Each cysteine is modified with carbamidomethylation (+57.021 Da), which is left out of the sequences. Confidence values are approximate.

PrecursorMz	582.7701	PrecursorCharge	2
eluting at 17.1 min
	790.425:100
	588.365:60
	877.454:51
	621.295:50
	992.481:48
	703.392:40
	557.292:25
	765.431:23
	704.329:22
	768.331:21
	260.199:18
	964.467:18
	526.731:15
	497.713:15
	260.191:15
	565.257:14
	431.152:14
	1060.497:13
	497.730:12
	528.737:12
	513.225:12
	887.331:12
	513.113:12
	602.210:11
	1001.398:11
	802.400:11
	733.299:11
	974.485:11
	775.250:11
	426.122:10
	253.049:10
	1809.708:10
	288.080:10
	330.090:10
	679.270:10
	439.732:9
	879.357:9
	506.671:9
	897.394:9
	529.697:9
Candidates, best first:
  DGDSSDSQIIK (99%)
Modifications: none; Elemental formula: C46H77N13O22; Calculated monoisotopic mass: 1163.5306 Da; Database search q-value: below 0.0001; Source protein: Inactive serine protease PAMR1 (PAMR1, Q5E9P5); Residues: 186-196; Residues whose order the peaks leave open: D1-G2, S7-K11
Peaks accounted for: y7 = 790.425; y5 = 588.365; y8 = 877.454; y9 = 992.481; y6 = 703.392; b9-H2O = 887.331; b10-NH3 = 1001.398; b3 = 288.080

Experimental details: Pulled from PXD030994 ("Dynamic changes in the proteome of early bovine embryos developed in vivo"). The sample analysed here came from Bos taurus. Conditions of this sample: strain: Holstein (donor dams); material: pooled embryos; setting: developed in vivo; time: 8-12 cell stage. Digestion protease: trypsin. The instrument in this experiment was timsTOF Pro.